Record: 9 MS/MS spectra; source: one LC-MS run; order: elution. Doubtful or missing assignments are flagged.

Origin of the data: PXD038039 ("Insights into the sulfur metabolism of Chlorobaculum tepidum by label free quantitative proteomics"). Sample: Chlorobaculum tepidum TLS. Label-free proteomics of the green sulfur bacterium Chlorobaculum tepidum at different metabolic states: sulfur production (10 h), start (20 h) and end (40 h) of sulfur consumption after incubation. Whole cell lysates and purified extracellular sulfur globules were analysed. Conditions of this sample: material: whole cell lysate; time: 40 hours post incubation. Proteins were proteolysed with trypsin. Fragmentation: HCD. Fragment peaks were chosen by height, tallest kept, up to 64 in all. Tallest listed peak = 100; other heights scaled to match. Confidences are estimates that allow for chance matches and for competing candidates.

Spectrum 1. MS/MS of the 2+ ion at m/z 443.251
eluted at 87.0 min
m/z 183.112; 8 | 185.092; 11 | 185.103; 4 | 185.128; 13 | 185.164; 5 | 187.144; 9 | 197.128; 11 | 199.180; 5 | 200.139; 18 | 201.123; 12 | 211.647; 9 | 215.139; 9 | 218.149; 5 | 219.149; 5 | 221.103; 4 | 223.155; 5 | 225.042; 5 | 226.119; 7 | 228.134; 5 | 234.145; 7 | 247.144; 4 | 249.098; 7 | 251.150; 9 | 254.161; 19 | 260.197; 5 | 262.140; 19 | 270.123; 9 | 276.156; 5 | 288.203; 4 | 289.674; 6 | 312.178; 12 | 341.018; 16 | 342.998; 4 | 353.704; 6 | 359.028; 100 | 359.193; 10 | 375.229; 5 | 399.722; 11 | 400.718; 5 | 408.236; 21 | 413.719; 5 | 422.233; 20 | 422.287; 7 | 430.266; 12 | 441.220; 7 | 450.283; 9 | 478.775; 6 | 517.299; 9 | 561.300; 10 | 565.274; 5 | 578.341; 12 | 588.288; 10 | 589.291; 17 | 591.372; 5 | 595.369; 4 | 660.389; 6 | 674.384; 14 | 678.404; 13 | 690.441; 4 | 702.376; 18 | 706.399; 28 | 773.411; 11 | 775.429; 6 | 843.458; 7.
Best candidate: LALFEHR (90%)
PTMs: none
Calculated mass: 884.4868 Da
Protein: Mannose-1-phosphate guanylyltransferase, putative (CT2056, Q8KAU6)
Neutral mass: 884.487 Da
Peak labels: 312.178: y2, 441.220: y3, 588.288: y4, 185.128: b2

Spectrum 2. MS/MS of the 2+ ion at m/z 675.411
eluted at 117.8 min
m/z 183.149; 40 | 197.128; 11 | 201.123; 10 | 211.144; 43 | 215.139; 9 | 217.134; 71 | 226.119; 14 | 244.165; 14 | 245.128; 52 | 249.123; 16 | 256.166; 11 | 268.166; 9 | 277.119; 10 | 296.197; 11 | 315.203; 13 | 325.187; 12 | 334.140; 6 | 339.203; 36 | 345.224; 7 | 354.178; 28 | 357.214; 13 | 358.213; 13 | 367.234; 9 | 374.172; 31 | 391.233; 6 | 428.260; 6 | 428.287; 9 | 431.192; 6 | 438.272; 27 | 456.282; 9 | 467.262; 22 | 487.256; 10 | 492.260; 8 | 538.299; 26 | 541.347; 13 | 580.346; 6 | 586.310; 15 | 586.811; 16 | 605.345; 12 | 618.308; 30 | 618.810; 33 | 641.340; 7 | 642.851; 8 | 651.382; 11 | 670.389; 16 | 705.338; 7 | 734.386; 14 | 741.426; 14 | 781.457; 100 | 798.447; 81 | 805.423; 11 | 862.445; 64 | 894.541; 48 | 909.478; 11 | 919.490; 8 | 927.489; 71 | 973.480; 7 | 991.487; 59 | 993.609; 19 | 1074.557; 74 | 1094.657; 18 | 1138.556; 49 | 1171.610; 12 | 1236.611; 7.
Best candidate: AALTVLPQQIAPK (99%)
PTMs: none
Calculated mass: 1348.8078 Da
Protein: Uncharacterized protein (CT0681, Q8KEK7)
Neutral mass: 1348.807 Da
Peak labels: 244.165: y2, 315.203: y3, 428.287: y4, 781.457: y7, 391.233: y7++, 894.541: y8, 993.609: y9, 1094.657: y10, 256.166: b3, 357.214: b4, 456.282: b5, 339.203: b4-H2O, 438.272: b5-H2O, 354.178: internal PQQ, 467.262: internal LPQQ, 538.299: internal PQQIA
Further peaks fit a co-eluting peptide: LPFEGAEIM[+15.9949]VAR (2+, m/z 674.85): 211.144: b2, 345.224: y3, 358.213: b3, 487.256: b4, 492.260: y4, 605.345: y5, 734.386: y6, 805.423: y7, 862.445: y8, 991.487: y9, 1138.556: y10

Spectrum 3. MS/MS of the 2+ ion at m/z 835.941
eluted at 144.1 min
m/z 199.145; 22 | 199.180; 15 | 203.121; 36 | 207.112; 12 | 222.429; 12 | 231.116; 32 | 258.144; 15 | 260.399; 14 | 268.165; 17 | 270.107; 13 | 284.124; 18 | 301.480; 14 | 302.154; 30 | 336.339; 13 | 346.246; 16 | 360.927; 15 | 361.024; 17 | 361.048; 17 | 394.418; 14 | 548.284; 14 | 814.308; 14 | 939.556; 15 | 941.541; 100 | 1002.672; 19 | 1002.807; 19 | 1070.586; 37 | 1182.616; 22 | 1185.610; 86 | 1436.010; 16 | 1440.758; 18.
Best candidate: MVAALDEPLESNLLR (90%)
PTMs: none
Calculated mass: 1669.8709 Da
Protein: CobN protein, putative (CT0418, Q8KFA9)
Neutral mass: 1669.867 Da
Peak labels: 941.541: y8, 1070.586: y9, 1185.610: y10, 1440.758: y13, 231.116: b2, 302.154: b3, 203.121: a2

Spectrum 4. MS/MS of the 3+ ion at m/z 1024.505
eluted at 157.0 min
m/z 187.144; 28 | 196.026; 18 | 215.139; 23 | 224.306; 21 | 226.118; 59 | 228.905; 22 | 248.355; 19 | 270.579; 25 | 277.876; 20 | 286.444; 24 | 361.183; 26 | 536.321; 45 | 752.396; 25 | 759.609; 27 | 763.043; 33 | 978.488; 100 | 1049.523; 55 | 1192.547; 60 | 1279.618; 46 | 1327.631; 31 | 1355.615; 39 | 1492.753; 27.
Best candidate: TIM[+15.9949]GGIHSTFMYPQVLTEAPETDYVVR (50%); alternatively TIMGGIHSTFM[+15.9949]YPQVLTEAPETDYVVR (40%)
The peaks do not settle the modification site.
Protein: Magnesium-protoporphyrin IX monomethyl ester oxidative cyclase, 66 kDa subunit (bchE, H2VFK1)
Neutral mass: 3070.493 Da
Peak labels for the first candidate: 536.321: y4, 752.396: y6, 978.488: y8, 1049.523: y9, 1279.618: y11, 215.139: b2, 1192.547: b11, 1355.615: b12, 187.144: a2, 226.118: internal PQ

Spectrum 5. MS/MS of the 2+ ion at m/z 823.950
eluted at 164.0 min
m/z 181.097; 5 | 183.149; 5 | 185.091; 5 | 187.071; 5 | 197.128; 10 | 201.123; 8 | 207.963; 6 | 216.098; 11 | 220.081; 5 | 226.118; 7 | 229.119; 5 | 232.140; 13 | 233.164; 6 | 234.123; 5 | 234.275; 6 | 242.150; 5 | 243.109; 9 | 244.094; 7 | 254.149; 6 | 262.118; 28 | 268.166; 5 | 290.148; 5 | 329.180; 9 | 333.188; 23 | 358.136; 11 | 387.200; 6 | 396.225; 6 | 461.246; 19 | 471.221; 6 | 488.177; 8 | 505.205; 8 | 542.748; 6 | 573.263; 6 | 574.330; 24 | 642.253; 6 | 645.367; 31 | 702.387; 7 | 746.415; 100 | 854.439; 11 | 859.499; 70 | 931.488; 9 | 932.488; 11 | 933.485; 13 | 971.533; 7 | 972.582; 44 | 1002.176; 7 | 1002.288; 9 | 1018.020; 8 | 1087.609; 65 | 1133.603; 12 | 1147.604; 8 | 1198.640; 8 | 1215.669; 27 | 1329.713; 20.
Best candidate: GLFNQDLITALQTGR (99%)
PTMs: none
Calculated mass: 1645.8788 Da
Protein: Helicase HerA central domain-containing protein (CT1915, Q8KB74)
Neutral mass: 1645.885 Da
Peak labels: 232.140: y2, 333.188: y3, 461.246: y4, 574.330: y5, 645.367: y6, 746.415: y7, 859.499: y8, 972.582: y9, 1087.609: y10, 1215.669: y11, 1329.713: y12, 1198.640: y11-NH3, 201.123: internal DL-CO, 216.098: internal QD-CO, 229.119: internal DL, 234.123: internal FN-CO, 242.150: internal LQ, 243.109: internal NQ, 244.094: internal QD, 262.118: internal FN, 358.136: internal NQD, 471.221: internal NQDL, 505.205: internal FNQD

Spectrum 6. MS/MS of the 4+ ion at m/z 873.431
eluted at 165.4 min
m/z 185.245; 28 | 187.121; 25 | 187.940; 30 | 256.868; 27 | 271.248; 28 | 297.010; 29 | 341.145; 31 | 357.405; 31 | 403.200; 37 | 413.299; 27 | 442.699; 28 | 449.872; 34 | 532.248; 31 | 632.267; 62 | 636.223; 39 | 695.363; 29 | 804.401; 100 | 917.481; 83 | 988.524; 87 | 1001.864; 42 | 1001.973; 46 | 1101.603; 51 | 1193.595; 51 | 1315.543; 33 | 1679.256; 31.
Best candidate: HTYTEPDQVEDFVGKTGVDSLAIAIGTSHGAFK (60%); alternatively other (40%)
Neutral mass: 3489.695 Da
Peak labels: 804.401: y8, 917.481: y9, 988.524: y10, 1101.603: y11, 632.267: b5, 1315.543: b11, 341.145: internal PDQ

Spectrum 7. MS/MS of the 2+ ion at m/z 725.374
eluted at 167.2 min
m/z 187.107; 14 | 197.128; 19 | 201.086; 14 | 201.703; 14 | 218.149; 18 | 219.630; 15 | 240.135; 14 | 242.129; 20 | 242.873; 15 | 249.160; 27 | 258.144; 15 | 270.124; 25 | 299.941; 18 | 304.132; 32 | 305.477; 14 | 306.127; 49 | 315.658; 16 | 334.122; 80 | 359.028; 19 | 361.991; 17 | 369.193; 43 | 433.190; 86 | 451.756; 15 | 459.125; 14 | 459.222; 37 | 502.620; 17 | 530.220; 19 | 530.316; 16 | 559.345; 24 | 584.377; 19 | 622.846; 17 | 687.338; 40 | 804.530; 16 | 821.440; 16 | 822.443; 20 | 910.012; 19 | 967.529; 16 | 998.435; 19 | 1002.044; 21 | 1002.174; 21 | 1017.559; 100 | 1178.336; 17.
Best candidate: M[+15.9949]WVPVFDIDLAK (90%)
PTMs: oxidation on M1
Calculated mass: 1448.7374 Da
Protein: NADH dehydrogenase I, 23 kDa subunit (ndhI, Q8KEB8)
Neutral mass: 1448.733 Da
Peak labels: 218.149: y2, 559.345: y5, 821.440: y7, 1017.559: y9, 334.122: b2, 433.190: b3, 451.756: y8-H2O++, 270.124: b2-CH4SO, 369.193: b3-CH4SO, 306.127: a2, 459.222: internal PVFD, 687.338: internal PVFDID

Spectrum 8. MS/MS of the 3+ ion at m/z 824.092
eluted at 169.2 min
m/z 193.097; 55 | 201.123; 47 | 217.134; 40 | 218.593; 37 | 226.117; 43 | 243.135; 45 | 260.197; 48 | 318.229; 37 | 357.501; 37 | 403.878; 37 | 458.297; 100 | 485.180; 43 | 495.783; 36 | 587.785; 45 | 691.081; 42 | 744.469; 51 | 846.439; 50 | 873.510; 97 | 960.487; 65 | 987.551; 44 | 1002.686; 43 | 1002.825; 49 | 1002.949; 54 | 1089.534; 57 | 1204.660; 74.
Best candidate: KFLLLEEPFSIENGM[+15.9949]M[+15.9949]TPTLK (90%)
PTMs: oxidation on M15 and oxidation on M16
Calculated mass: 2469.2535 Da
Protein: Long-chain-fatty-acid--CoA ligase, putative (CT1156, Q8KD98)
Neutral mass: 2469.254 Da
Peak labels: 260.197: y2, 458.297: y4, 744.469: b6, 873.510: b7, 1204.660: b10, 846.439: y8-CH4SO, 960.487: y9-CH4SO, 1089.534: y19-NH3++

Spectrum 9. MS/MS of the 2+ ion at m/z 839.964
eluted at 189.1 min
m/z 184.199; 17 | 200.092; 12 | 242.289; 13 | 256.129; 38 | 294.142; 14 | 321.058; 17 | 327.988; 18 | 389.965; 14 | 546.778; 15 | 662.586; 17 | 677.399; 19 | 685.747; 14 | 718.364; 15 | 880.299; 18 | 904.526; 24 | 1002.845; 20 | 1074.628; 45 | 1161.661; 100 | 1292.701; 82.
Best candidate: VSSIMSGLNIFELLR (90%)
PTMs: none
Calculated mass: 1677.9124 Da
Protein: Protoporphyrinogen oxidase, putative (CT1898, Q8KB91)
Neutral mass: 1677.913 Da
Peak labels: 677.399: y5, 904.526: y7, 1074.628: y9, 1161.661: y10, 1292.701: y11, 256.129: b3-H2O